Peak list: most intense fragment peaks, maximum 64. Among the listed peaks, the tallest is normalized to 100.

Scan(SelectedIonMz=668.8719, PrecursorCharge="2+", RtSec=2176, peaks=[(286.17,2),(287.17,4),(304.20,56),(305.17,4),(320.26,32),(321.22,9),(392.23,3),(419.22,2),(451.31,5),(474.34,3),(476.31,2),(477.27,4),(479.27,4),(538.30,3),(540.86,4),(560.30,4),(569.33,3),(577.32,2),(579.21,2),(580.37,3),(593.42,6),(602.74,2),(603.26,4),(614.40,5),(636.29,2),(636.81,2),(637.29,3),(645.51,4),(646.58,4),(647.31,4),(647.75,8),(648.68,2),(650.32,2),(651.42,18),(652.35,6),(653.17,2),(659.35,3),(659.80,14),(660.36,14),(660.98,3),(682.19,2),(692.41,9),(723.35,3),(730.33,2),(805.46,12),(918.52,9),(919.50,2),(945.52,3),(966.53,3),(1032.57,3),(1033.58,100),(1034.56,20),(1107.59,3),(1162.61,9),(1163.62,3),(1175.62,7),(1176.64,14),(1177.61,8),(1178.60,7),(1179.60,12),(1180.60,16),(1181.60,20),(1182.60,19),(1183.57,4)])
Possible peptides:
1) (+304.21)-SSNVLLDER | 0.99
Modified residues: a TMTpro tag on the N-terminus
Formula: C50[13C]7H98N14[15N]2O20
Calculated mass: 1335.7319 Da
Matched intensity: 48%
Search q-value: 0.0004
Protein: Interleukin-1 receptor-associated kinase 1 (IRAK1, P51617)
Position in protein: 343-351
Protein's organism: Homo sapiens
Measured neutral mass: 1335.729 Da
Order not shown by the fragments: none
Annotation:
286.17 → y2-H2O
287.17 → y2-NH3
304.20 → y2
392.23 → b1
419.22 → y3
451.31 → a2
479.27 → b2
593.42 → b3
659.80 → precursor-H2O++
692.41 → b4
805.46 → b5
918.52 → b6
919.50 → b6 iso1
945.52 → y8
1033.58 → b7
1034.56 → b7 iso1
1162.61 → b8
1163.62 → b8 iso1

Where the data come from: Derived from Homo sapiens. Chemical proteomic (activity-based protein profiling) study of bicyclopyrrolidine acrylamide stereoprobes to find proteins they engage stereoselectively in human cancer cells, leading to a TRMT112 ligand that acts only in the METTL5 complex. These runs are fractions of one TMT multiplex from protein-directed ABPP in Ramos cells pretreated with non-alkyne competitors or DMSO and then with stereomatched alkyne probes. Protease for the digest: trypsin. These are CID spectra. Fragments were measured at unit resolution, so match them within 0.5 m/z.